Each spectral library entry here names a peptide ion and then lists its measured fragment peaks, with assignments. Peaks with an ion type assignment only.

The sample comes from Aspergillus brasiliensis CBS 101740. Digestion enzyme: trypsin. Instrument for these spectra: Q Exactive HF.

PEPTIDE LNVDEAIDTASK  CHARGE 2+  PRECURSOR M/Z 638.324
129.102:40.7% = y1-H2O;147.112:32.1% = y1;211.108:27.5% = b2-NH3;228.133:100.0% = b2
406.230:26.0% = y4;521.257:43.2% = y5;705.367:29.3% = y7;949.443:53.5% = y9
1048.516:37.4% = y10
Confidence in the match: firm

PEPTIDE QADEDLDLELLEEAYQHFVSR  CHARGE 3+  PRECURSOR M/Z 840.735
175.119:31.4% = y1;183.075:22.8% = b2-NH3;358.160:27.3% = internal EDL;360.103:22.1% = internal DED
471.242:24.3% = internal LDLE;508.289:50.4% = y4;645.347:51.6% = y5;746.381:32.5% = y12 2+
769.308:26.7% = b7-H2O;773.411:30.7% = y6;936.467:45.8% = y7;1007.508:73.7% = y8
1011.426:37.1% = b9-H2O;1124.519:36.2% = b10-H2O;1136.543:72.6% = y9;1265.584:100.0% = y10
1378.675:67.6% = y11
Confidence in the match: firm